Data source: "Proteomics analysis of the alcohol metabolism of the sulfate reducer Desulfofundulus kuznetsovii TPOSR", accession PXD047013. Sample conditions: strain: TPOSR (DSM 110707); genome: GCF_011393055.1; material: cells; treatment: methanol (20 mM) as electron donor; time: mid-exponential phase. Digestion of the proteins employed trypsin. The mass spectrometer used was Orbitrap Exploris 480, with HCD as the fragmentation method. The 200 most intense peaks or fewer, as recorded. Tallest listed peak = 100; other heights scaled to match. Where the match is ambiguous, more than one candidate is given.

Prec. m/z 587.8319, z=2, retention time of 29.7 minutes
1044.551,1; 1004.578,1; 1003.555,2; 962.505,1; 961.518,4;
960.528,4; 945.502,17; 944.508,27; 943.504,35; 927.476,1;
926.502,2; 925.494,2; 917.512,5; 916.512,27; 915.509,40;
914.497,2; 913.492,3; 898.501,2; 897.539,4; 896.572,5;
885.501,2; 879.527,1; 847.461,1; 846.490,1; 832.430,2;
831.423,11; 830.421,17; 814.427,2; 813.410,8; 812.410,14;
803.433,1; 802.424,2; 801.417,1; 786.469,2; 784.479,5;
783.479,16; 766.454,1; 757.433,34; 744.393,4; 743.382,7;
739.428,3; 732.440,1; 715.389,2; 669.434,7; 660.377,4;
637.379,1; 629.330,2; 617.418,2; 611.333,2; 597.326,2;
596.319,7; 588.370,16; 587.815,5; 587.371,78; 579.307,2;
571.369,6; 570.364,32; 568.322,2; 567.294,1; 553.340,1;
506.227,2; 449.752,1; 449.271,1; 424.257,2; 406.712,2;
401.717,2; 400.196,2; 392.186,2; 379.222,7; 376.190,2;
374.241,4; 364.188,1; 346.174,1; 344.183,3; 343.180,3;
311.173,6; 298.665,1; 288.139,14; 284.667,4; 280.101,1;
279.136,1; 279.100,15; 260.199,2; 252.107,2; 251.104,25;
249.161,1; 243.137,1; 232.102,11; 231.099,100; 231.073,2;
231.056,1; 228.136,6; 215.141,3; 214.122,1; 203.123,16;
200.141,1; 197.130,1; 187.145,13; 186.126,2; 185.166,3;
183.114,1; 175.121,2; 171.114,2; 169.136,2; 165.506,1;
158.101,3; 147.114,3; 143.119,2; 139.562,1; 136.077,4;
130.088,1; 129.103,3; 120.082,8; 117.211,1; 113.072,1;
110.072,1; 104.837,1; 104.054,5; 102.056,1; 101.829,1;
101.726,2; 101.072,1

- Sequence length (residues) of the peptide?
  It contains 10 residues.

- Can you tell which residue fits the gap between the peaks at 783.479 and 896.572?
  The spacing comes out at 113.093. That corresponds to leucine or isoleucine (L/I), residue mass 113.084.

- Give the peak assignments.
  147.114	y1 +K
260.199	y2 +L
374.241	y3 +N
570.364	y5 +PV
669.434	y6 +V
783.479	y7 +N
896.572	y8 +I
279.100	b2 +DY
392.186	b3 +I
506.227	b4 +N
801.417	b7 +VPV
129.103	y1-H2O
130.088	y1-NH3
553.340	y5-NH3
766.454	y7-NH3
879.527	y8-NH3
251.104	a2
364.188	a3
311.173	int NVP
424.257	int INVP
136.077	imm Y
252.107	a2 M+1
280.101	b2 M+1
571.369	y5 M+1
784.479	y7 M+1

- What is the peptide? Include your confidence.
  #1 DYINVPVNLK (prob. 0.99)

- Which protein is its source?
  Ferredoxin (GFC01_07275, A0A6N7IPW3, Desulfofundulus thermobenzoicus), residues 122 to 131; the same sequence is also encoded elsewhere (other genes: 1).

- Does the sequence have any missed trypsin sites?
  No missed sites.